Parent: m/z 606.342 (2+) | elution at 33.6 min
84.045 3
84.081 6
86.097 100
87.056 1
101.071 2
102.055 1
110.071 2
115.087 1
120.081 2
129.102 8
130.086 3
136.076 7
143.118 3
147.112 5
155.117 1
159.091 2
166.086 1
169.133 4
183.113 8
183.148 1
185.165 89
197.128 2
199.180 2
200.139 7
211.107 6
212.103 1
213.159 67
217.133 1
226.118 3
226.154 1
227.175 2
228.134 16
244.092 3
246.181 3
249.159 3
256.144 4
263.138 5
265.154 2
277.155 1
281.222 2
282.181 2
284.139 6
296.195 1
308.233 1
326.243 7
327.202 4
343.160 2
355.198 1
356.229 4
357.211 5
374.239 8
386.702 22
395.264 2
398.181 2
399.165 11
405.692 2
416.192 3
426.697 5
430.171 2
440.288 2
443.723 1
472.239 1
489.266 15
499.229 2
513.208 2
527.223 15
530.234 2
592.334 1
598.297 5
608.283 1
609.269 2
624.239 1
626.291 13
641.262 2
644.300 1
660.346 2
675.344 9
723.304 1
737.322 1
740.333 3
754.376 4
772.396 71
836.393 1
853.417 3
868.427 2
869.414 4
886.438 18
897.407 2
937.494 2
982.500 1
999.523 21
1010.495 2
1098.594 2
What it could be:
* IVLNPWDQVK	0.99
Chemical formula: C57H90N14O15
Share of listed intensity explained: 83%
Neutral mass: 1210.669 Da
Residues the ladder does not order: none
Peak annotations:
84.045 → Q-NH3 immonium
84.081 → K-NH3 immonium
86.097 → L/I immonium
87.056 → N immonium
101.071 → Q immonium
129.102 → y1-H2O
130.086 → y1-NH3
147.112 → y1
159.091 → W immonium
185.165 → a2
200.139 → int LN-CO
212.103 → int NP
213.159 → b2
228.134 → int LN
244.092 → int DQ
246.181 → y2
256.144 → int PW-CO
284.139 → int PW
308.233 → b3-H2O
326.243 → b3
327.202 → int VLN
343.160 → int DQV
356.229 → y3-H2O
357.211 → y3-NH3
374.239 → y3
386.702 → y6²⁺
398.181 → int NPW
399.165 → int PWD
430.171 → int WDQ
440.288 → b4
443.723 → y7²⁺
472.239 → y4-NH3
489.266 → y4
513.208 → int NPWD
527.223 → int PWDQ
626.291 → int PWDQV
675.344 → y5
772.396 → y6
868.427 → y7-H2O
869.414 → y7-NH3
886.438 → y7
982.500 → y8-NH3
999.523 → y8
1098.594 → y9

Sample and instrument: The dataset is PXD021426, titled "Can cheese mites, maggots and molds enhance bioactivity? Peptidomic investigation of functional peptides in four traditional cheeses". Species listed for the study: Bos taurus and Ovis aries. Conditions of this sample: material: cheese; extract: water extract, Folch upper phase, C18 SPE peptides. Peptides were generated by digestion with trypsin. Measured on Q Exactive.